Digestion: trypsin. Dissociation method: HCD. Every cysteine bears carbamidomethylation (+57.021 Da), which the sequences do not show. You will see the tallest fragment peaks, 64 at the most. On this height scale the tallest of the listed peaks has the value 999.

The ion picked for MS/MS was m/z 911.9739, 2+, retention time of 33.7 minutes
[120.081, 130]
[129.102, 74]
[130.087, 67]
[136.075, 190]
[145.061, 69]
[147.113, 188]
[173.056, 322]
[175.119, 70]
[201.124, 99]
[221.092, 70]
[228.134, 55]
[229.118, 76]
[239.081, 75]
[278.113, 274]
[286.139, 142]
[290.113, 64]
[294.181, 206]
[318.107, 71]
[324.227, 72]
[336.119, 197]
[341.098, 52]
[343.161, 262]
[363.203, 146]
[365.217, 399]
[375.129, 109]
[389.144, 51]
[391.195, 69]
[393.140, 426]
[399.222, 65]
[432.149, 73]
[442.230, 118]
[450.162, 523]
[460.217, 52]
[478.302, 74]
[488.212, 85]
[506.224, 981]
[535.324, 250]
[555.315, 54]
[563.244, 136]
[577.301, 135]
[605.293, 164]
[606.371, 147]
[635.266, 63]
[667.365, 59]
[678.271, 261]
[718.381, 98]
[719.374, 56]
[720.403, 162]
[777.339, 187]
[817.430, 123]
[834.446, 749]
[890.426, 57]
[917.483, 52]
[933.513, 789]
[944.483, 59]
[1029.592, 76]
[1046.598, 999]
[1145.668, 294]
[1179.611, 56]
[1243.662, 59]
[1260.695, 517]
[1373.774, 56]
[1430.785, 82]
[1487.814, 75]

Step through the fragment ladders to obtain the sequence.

With a charge of 2+, the precursor at m/z 911.9739 amounts to 1821.933 Da as a neutral molecule.

y series, C-terminal end first, starting from the mass of water plus a proton (19.018):
y1 147.113: +128.095 = K
y2 294.181: +147.068 = F
y3 365.217: +71.036 = A
y4 478.302: +113.085 = L/I
y5 535.324: +57.022 = G
y7 720.403: +185.079 = a gap (could be A + N, or G + Q, in either order)
y8 834.446: +114.043 = N
y9 933.513: +99.067 = V
y10 1046.598: +113.085 = L/I
y11 1145.668: +99.070 = V
y12 1260.695: +115.027 = D
y13 1373.774: +113.079 = L/I
y ion 1487.814: +114.040 = tentatively N, or G + G
From: last y ion; to: whole peptide (MH+); difference: 335.13 = an unread stretch

b ladder (N-terminus first), start = proton (1.007):
b ion 173.056: +172.049 = a gap (could be D + G, in either order)
b ion 336.119: +163.063 = Y
b ion 393.140: +57.021 = G
b ion 450.162: +57.022 = G
b ion 563.244: +113.082 = L/I
b ion 678.271: +115.027 = D
b ion 777.339: +99.068 = V
b ion 890.426: +113.087 = L/I

From these steps alone: [gap 172.049]YGGLDVLVN[gap 185.079]GLAFK. Read L as L or I.

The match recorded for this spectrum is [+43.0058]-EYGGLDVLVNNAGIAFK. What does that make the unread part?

[+43.0058]-E accounts for the 172.049 gap (calc. 172.048).
NA accounts for the 185.079 gap (calc. 185.080).
Whole peptide: calculated 1821.926 Da, measured 1821.933.

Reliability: confident
Interpreted peaks: {"147.11": "y1+", "294.18": "y2+", "365.22": "y3+", "478.30": "y4+", "535.32": "y5+", "720.40": "y7+", "834.45": "y8+", "933.51": "y9+", "1046.60": "y10+", "1145.67": "y11+", "1260.70": "y12+", "1373.77": "y13+", "1487.81": "y15+", "173.06": "b1+", "336.12": "b2+", "393.14": "b3+", "450.16": "b4+", "563.24": "b5+", "678.27": "b6+", "777.34": "b7+", "890.43": "b8+", "129.10": "y1-H2O+", "130.09": "y1-NH3+", "1243.66": "y12-NH3+", "318.11": "b2-H2O+", "375.13": "b3-H2O+", "432.15": "b4-H2O+", "145.06": "a1+", "201.12": "LD-CO internal", "221.09": "YG internal", "228.13": "GGL internal", "229.12": "LD internal", "278.11": "YGG internal", "286.14": "GLD internal", "343.16": "GGLD internal", "391.20": "YGGL internal", "120.08": "imm(F)", "136.08": "imm(Y)"}